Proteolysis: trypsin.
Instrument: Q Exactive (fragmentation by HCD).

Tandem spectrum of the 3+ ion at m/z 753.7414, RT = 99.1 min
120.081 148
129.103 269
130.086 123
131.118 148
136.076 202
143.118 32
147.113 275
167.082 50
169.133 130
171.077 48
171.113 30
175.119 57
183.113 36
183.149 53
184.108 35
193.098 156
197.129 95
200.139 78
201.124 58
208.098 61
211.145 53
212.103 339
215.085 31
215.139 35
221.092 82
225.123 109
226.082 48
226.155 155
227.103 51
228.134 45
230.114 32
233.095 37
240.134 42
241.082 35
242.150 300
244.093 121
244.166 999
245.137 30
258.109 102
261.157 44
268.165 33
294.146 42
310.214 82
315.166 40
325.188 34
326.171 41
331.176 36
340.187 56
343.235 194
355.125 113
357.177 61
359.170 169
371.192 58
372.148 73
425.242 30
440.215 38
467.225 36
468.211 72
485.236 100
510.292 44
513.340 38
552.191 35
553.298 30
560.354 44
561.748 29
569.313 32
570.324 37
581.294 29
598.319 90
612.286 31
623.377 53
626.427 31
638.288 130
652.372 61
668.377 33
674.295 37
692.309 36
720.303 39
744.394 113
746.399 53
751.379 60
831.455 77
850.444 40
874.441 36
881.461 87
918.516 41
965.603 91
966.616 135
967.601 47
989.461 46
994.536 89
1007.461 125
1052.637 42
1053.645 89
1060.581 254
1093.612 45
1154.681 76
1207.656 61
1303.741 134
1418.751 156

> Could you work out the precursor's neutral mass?
Using (m/z − 1.00728) × 3, the mass is 2258.202 Da.

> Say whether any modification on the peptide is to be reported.
No, none.

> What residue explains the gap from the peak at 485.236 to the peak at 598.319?
The step is 113.083; leucine or isoleucine (L/I) has residue mass 113.084 and matches it.

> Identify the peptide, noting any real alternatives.
IQENLPNFPIVLHGASAVDPK - firm, 98%

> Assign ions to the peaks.
y1 +K at 147.113, y2 +P at 244.166, y8 at 744.394, y10 +LH at 994.536, y11 +V at 1093.612, y13 +PI at 1303.741, y13++ at 652.372, y16++ +PNF at 831.455, b2 +IQ at 242.150, b3 +E at 371.192, b4 +N at 485.236, b5 +L at 598.319, y1-H2O at 129.103, y1-NH3 at 130.086, y2-H2O at 226.155, b2-NH3 at 225.123, b4-H2O at 467.225, b4-NH3 at 468.211, b5-NH3 at 581.294, a5 at 570.324, int. ASA-H2O at 212.103, int. ASA at 230.114, int. PIV at 310.214, int. NLP at 325.188, int. ENL at 357.177, int. PNF at 359.170, int. PIVLH at 560.354, int. PNFPI at 569.313, int. PNFPIV at 668.377, imm. F at 120.081

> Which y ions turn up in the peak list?
y1, y2, y8, y10, y11, y13 and y16.